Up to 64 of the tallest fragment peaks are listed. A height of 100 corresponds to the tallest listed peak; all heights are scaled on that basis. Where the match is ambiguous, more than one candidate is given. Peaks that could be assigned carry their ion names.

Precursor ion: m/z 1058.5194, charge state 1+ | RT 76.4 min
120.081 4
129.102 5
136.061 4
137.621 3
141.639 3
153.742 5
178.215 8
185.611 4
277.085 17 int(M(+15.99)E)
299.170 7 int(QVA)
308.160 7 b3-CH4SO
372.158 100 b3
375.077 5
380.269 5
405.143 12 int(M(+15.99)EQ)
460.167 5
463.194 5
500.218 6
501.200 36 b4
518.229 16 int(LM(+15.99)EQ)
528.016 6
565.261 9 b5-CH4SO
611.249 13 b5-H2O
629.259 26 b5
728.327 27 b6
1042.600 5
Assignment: (-17.03)-QLM(+15.99)EQVAQL, 99%
Molecular formula: C45H75N11O16S | Calculated mass: 1057.5114 Da | Bond coverage: 4 of 8 | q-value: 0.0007 | Source protein: Dynactin subunit 1 (DCTN1, Q14203) | Location: 1184-1192 | Neutral mass: 1057.512 Da | Residues the ladder does not order: Q1-M3, A7-L9

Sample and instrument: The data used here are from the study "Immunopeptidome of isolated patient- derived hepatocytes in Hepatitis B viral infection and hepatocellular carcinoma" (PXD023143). Sample origin: Homo sapiens. Experimental condition: extract: HLA-I bound peptides (immunoprecipitation). Prep note: protease digestion skipped. Spectra were acquired by HCD fragmentation; the instrument was Orbitrap Fusion Lumos.